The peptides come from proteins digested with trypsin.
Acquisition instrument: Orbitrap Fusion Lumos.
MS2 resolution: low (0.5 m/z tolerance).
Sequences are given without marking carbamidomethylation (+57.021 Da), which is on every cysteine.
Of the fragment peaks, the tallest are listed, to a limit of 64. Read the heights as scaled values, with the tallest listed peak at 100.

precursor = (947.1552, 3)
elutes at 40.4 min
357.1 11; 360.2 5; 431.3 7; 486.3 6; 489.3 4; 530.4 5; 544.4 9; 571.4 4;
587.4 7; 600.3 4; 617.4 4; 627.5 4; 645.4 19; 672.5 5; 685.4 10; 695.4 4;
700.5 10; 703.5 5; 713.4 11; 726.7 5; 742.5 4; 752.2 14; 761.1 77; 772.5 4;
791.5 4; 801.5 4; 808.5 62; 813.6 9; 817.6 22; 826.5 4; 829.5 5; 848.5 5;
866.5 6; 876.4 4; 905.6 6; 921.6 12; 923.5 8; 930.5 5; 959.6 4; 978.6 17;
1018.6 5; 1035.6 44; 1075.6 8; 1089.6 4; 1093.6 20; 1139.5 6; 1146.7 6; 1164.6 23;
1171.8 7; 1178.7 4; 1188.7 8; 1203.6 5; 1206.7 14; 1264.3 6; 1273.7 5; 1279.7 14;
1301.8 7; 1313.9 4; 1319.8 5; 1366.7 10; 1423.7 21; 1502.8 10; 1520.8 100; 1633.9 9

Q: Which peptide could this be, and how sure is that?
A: IYTEPVYGLGILPGSDEGGIYTLNAAR (near certain)

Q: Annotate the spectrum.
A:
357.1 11 unassigned; 360.2 5 b3-H2O; 431.3 7 y4; 486.3 6 unassigned; 489.3 4 b4-H2O; 530.4 5 unassigned; 544.4 9 y5; 571.4 4 unassigned;
587.4 7 unassigned; 600.3 4 unassigned; 617.4 4 unassigned; 627.5 4 unassigned; 645.4 19 y6; 672.5 5 unassigned; 685.4 10 b6-H2O; 695.4 4 unassigned;
700.5 10 unassigned; 703.5 5 b6; 713.4 11 unassigned; 726.7 5 unassigned; 742.5 4 unassigned; 752.2 14 y15-H2O++; 761.1 77 y15++; 772.5 4 unassigned;
791.5 4 y7-NH3; 801.5 4 unassigned; 808.5 62 y7; 813.6 9 unassigned; 817.6 22 y16++; 826.5 4 unassigned; 829.5 5 b16-H2O++; 848.5 5 b7-H2O;
866.5 6 b7; 876.4 4 unassigned; 905.6 6 b8-H2O; 921.6 12 y8; 923.5 8 b8; 930.5 5 unassigned; 959.6 4 unassigned; 978.6 17 y9;
1018.6 5 unassigned; 1035.6 44 y10; 1075.6 8 b10-H2O; 1089.6 4 unassigned; 1093.6 20 b10; 1139.5 6 unassigned; 1146.7 6 y11-H2O; 1164.6 23 y11;
1171.8 7 unassigned; 1178.7 4 a11; 1188.7 8 b11-H2O; 1203.6 5 unassigned; 1206.7 14 b11; 1264.3 6 unassigned; 1273.7 5 unassigned; 1279.7 14 y12;
1301.8 7 b12-H2O; 1313.9 4 unassigned; 1319.8 5 b12; 1366.7 10 y13; 1423.7 21 y14; 1502.8 10 y15-H2O; 1520.8 100 y15; 1633.9 9 y16